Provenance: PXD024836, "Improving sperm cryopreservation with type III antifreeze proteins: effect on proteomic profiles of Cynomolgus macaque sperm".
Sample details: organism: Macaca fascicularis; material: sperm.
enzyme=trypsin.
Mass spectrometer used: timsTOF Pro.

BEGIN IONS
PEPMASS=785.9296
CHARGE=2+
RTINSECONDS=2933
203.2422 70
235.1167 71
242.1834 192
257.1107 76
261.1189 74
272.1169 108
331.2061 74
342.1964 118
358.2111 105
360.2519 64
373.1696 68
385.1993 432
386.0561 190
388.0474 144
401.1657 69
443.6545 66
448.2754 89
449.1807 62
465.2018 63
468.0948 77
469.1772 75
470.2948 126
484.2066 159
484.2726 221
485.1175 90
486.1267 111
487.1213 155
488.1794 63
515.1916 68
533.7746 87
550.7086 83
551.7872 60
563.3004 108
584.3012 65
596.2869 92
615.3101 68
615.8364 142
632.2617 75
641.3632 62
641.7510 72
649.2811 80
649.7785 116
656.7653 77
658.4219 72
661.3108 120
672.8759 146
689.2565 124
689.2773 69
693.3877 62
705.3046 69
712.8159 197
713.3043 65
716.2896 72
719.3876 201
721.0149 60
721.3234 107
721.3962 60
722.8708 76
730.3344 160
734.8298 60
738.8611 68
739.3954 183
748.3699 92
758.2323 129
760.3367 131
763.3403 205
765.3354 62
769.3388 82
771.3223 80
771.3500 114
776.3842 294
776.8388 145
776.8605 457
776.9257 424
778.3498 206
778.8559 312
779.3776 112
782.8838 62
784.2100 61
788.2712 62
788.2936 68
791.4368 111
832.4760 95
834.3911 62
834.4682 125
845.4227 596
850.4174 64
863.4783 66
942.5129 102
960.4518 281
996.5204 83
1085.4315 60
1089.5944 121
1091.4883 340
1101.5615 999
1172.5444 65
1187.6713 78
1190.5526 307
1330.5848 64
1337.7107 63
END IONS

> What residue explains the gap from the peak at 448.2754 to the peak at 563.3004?
That is a gap of 115.0250, so it matches aspartate (D) (residue mass 115.0269).

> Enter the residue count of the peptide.
15 residues.

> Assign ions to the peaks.
448.2754 is y4 | 563.3004 is y5 | 719.3876 is y7 | 832.4760 is y8 | 1101.5615 is y11 | 342.1964 is b3 | 470.2948 is b4 | 739.3954 is b7 | 1337.7107 is b13 | 721.3962 is b7-H2O | 834.4682 is b8-H2O | 776.9257 is prec-H2O 2+

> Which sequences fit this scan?
- EVIKPGDLGVDLTSK: very high, 99%

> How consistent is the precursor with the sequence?
The computed m/z is 785.9380; the error is therefore -10.7 ppm.

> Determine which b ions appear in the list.
b3, b4, b7 and b13.